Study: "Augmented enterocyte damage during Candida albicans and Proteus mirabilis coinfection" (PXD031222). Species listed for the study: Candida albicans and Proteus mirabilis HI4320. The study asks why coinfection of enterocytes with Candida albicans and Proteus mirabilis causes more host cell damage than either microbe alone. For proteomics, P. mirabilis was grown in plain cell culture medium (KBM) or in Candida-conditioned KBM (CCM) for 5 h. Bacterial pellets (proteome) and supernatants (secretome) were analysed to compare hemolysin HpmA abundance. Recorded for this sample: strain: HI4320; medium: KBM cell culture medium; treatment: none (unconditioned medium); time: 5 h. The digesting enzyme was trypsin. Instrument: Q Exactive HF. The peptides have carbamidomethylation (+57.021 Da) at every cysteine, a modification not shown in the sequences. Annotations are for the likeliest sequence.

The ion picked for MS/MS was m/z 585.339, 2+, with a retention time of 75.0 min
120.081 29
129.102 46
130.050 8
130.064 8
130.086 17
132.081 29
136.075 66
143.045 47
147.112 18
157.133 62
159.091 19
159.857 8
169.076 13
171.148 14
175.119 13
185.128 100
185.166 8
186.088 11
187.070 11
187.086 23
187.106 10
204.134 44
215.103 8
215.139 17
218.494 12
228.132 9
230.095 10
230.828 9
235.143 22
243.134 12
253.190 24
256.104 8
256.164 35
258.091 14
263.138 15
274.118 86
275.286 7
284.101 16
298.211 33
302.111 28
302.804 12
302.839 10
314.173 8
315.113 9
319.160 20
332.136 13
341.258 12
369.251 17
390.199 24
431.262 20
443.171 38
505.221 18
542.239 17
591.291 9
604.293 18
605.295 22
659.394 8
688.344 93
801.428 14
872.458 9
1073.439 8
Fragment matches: {"147.112": "y(1)", "431.262": "y(4)", "591.291": "y(5)", "688.344": "y(6)", "801.428": "y(7)", "872.458": "y(8)", "185.128": "b(2)", "298.211": "b(3)", "369.251": "b(4)", "129.102": "y(1)-18", "130.086": "y(1)-17", "157.133": "a(2)", "256.164": "internal-ALA", "315.113": "internal-PCG", "443.171": "internal-PCGQ", "542.239": "internal-PCGQV"}
Interpretation: IALALPCGQVK
How sure: confident, 99%
Mods: only the fixed ones
Molecular formula: C52H92N14O14S
Monoisotopic mass: 1168.6638 Da
Bonds covered: 7 of 10
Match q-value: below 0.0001
Taxon: Proteus mirabilis
Order not shown by the fragments: I1-A2, G8-V10
Likely interfering peptide: DWYVVDADGK (2+), giving y(2) 204.134, b(2) 302.111, y(3) 319.160, y(4) 390.199, y(5) 505.221, y(6) 604.293